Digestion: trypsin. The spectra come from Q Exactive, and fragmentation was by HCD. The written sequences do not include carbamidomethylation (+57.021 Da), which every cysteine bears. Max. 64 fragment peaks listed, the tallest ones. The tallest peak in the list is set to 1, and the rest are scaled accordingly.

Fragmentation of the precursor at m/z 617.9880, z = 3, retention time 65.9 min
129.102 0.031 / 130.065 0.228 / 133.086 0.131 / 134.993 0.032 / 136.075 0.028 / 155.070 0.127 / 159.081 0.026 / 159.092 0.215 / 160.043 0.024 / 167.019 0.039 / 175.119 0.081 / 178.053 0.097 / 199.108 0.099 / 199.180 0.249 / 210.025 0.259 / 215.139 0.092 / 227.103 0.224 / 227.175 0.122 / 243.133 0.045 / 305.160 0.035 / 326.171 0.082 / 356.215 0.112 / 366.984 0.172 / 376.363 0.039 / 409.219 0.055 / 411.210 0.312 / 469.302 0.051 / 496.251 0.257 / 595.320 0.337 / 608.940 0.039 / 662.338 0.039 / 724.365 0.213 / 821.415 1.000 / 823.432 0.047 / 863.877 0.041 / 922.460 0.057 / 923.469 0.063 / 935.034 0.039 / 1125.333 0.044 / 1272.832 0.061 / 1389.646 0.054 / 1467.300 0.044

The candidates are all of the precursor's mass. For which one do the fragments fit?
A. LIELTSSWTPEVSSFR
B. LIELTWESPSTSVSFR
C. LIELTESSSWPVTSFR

A; LIELTSSWTPEVSSFR. Tally of matched b and y ions: 11 for A, 6 for B and 5 for C.

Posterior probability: 0.99
Fragment matches:
159.092 → immonium W
175.119 → y1
199.108 → internal TP
199.180 → a2
215.139 → internal LT
227.103 → internal PE
227.175 → b2
243.133 → internal IE
305.160 → y2-NH3
326.171 → internal PEV
356.215 → b3
409.219 → y3
411.210 → y7++
469.302 → b4
496.251 → y4
595.320 → y5
724.365 → y6
821.415 → y7
922.460 → y8
923.469 → y8 M+1